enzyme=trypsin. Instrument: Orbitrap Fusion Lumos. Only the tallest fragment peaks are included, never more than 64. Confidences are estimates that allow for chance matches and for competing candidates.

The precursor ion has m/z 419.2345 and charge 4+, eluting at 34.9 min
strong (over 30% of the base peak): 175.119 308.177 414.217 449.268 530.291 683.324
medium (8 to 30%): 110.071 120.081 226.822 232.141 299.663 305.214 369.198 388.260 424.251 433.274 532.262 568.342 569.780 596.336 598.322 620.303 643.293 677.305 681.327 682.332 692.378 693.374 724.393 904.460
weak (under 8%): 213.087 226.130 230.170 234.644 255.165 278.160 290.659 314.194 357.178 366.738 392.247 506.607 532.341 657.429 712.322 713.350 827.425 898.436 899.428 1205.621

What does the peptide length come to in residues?
A total of 11 residues.

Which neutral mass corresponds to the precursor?
1672.909 Da = 4 × (m/z − 1.00728).

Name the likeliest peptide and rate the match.
#1 [+304.2071]-LTGRDPDFHRR - probable

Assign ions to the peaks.
175.12: y1
234.64: y3²⁺
308.18: y4²⁺
827.43: y6
414.22: y6²⁺
366.74: b4²⁺
424.25: b5²⁺
530.29: b7²⁺
314.19: y2-NH3
226.13: y3-NH3²⁺
598.32: y4-NH3
299.66: y4-NH3²⁺
713.35: y5-NH3
357.18: y5-NH3²⁺
569.78: y9-NH3²⁺
620.30: y10-NH3²⁺
213.09: internal DP
110.07: imm(H)
120.08: imm(F)
305.21: whole tag
Apparently also in the isolation window: [+304.2071]-SGFQYHGR, charge 3, m/z 419.22; its peaks: y2 232.14, y3 369.20, b2 449.27, y4 532.26, b3 596.34, b4 724.39